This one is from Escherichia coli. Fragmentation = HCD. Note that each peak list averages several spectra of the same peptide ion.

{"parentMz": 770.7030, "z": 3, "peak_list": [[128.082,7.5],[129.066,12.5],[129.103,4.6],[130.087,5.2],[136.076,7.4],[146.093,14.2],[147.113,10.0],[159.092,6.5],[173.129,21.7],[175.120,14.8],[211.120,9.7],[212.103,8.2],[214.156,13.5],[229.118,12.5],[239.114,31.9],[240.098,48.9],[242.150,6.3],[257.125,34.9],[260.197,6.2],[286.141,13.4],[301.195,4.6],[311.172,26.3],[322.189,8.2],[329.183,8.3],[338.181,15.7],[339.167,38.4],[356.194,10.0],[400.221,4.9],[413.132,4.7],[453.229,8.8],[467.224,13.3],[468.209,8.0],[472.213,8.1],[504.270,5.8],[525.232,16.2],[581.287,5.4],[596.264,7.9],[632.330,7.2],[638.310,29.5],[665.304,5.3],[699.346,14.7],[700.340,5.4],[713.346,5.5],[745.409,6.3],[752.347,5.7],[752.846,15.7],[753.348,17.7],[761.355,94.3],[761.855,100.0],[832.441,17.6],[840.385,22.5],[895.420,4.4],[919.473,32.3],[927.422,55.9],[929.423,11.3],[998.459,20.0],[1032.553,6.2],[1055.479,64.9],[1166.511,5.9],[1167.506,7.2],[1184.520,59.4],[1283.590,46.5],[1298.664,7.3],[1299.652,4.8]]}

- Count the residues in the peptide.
  22 residues long.

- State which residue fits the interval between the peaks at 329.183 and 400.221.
  Observed 71.038, residue mass 71.037, matched to alanine (A).

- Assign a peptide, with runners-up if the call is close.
  TVQATTGTNSDSDLSSIQDEIK
Conf.: near certain, 99%

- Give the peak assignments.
  147.113 → y1
260.197 → y2
504.270 → y4
632.330 → y5
745.409 → y6
832.441 → y7
919.473 → y8
1032.553 → y9
329.183 → b3
400.221 → b4
129.103 → y1-H2O
130.087 → y1-NH3
311.172 → b3-H2O
173.129 → a2

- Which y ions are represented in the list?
  y1, y2, y4, y5, y6, y7, y8 and y9.

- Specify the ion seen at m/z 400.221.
  You are looking at b4 at m/z 400.221, which corresponds to the first 4 residues (TVQA), charge 1+.